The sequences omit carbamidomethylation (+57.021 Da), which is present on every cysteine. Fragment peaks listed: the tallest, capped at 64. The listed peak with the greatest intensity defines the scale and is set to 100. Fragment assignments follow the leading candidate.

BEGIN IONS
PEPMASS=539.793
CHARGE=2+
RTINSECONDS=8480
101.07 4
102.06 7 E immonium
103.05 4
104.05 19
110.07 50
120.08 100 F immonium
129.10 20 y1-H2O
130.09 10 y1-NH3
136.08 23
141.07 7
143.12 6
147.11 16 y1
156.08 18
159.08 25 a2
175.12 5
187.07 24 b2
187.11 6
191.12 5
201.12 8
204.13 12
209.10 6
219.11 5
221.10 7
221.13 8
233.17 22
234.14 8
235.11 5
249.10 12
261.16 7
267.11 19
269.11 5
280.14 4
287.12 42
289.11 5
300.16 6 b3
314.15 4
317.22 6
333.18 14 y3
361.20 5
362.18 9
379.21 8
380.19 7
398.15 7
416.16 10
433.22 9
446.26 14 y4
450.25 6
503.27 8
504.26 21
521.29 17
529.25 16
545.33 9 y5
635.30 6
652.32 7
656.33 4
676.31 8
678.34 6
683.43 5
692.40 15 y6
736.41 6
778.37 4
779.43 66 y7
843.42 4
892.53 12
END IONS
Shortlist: {"DAISFVLGEK": "high, 99%"}
Molecular formula: C49H79N11O16; Matched intensity: 39%; Cleavages seen: 7 of 9; Observed mass: 1077.571 Da; Residues the ladder does not order: D1-A2, G8-E9

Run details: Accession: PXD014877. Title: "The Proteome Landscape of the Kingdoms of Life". Experimental condition: organism: Gallus gallus; fraction: high-pH fraction 7. Digestion enzyme: trypsin. Fragmentation was carried out by HCD, with Q Exactive as the instrument.